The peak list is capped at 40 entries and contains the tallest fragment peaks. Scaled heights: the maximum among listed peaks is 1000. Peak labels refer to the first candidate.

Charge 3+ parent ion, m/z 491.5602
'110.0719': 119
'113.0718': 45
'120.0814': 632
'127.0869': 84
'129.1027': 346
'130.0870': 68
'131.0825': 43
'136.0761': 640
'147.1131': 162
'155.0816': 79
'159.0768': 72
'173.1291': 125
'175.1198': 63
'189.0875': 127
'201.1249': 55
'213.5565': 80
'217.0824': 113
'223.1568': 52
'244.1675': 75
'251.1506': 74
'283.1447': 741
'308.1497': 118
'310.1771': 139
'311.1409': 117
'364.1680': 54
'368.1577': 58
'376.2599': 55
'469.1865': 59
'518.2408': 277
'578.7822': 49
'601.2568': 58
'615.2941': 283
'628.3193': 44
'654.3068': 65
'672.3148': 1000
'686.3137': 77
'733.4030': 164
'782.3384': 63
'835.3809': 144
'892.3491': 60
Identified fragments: 147.1131: y1, 310.1771: y2, 601.2568: y9++, 686.3137: y11++, 159.0768: b2, 129.1027: y1-H2O, 130.0870: y1-NH3, 131.0825: a2, 244.1675: a3, 136.0761: Imm-Y
Shortlist:
* TGLDSAW[Dioxidation]REDYK (confidence 0.35)
* anything else (confidence 0.65)
Neutral mass: 1471.659 Da

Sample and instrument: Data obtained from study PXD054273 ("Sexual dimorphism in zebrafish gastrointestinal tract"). Origin (species): Danio rerio. Sample details: material: gastrointestinal tract. The protease here was trypsin. Measured on Q Exactive HF (HCD).